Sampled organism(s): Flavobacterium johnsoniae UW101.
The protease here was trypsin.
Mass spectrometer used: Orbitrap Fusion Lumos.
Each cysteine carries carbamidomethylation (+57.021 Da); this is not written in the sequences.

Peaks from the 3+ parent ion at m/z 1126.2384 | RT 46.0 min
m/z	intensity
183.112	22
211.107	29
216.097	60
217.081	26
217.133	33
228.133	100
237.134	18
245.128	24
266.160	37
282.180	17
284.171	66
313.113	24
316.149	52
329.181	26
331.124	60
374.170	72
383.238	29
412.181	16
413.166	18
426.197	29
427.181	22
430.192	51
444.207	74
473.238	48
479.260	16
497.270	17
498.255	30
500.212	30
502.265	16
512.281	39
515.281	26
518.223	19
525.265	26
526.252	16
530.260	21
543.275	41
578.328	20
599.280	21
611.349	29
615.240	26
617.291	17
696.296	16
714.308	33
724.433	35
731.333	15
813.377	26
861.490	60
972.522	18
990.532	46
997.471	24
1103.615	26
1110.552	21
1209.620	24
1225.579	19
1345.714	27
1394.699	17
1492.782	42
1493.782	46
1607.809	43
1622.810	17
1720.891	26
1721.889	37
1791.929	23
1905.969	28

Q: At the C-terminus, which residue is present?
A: K, that is, lysine.

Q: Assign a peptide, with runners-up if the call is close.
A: LNTDVVNSGPFEVVNALDFNQIEHLVEVHK
Confidence: 99%

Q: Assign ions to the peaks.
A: 228.133: b2, 444.207: b4, 374.170: internal-PFE, 284.171: y2, 861.490: y7, 331.124: internal-NTD, 216.097: internal-NT, 316.149: internal-TDV, 430.192: internal-NTDV, 473.238: internal-PFEV, 990.532: y8, 1493.782: y12 13C, 1607.809: y13, 1492.782: y12, 543.275: b5, 512.281: y4, 266.160: y2-H2O, 1721.889: y14 13C, 724.433: y6, 217.133: internal-PF-CO, 211.107: b2-NH3, 426.197: b4-H2O, 611.349: y5, 383.238: y3, 1905.969: y16, 1345.714: y11, 1720.891: y14, 525.265: b5-H2O, 217.081: internal-TD, 329.181: b3, 515.281: a5, 1103.615: y9, 245.128: internal-PF, 313.113: internal-NTD-H2O, 1791.929: y15, 427.181: b4-NH3, 972.522: y8-H2O, 237.134: internal-VH, 479.260: internal-EHLV, 526.252: b5-NH3

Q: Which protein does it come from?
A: NAD-dependent epimerase/dehydratase (Fjoh_1200, A5FKP2), residues 39 to 68.

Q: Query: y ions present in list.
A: y2, y3, y4, y5, y6, y7, y8, y9, y11, y12, y13, y14, y15 and y16.

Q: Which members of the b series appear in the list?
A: b2, b3, b4 and b5.

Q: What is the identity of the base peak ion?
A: The ion observed at m/z 228.133 is b2. It represents the first 2 residues (LN), charge 1+.